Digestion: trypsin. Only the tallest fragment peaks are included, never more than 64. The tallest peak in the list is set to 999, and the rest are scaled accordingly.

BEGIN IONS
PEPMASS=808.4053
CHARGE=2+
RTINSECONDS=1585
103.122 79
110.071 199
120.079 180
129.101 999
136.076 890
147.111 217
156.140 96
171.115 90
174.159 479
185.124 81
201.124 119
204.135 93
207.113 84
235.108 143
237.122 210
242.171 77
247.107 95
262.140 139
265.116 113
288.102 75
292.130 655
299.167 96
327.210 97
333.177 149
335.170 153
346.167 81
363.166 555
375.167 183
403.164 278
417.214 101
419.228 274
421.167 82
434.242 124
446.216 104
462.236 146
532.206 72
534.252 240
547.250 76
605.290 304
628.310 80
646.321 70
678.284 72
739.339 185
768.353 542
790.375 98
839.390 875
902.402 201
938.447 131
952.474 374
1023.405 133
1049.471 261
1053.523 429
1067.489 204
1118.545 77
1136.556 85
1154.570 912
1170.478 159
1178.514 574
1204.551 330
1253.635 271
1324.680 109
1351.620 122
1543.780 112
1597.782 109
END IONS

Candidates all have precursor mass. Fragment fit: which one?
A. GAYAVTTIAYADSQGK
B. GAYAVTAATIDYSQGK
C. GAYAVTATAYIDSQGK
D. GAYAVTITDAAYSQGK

Candidate A. Compare the matched b and y ions: 15 for A, 10 for B, 11 for C and 11 for D.

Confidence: 99%
Peaks accounted for:
y1: 147.111
y2: 204.135
y4: 419.228
y5: 534.252
y6: 605.290
y7: 768.353
y8: 839.390
y9: 952.474
y10: 1053.523
y11: 1154.570
y12: 1253.635
y13: 1324.680
b3: 292.130
b4: 363.166
b5: 462.236
y1-H2O: 129.101
y11-H2O: 1136.556
b7-H2O: 646.321
a4: 335.170
a5: 434.242
internal AV: 171.115
internal VT: 201.124
internal AY-CO: 207.113
internal AY: 235.108
imm Y: 136.076
Likely also present: TYFHETDEFIADK, 2+, precursor 808.37. Ions: y2 262.140, b2 265.116, y3 333.177, b5 678.284, y8 938.447, b8 1023.405, y9 1067.489, b9 1170.478, y10 1204.551, y11 1351.620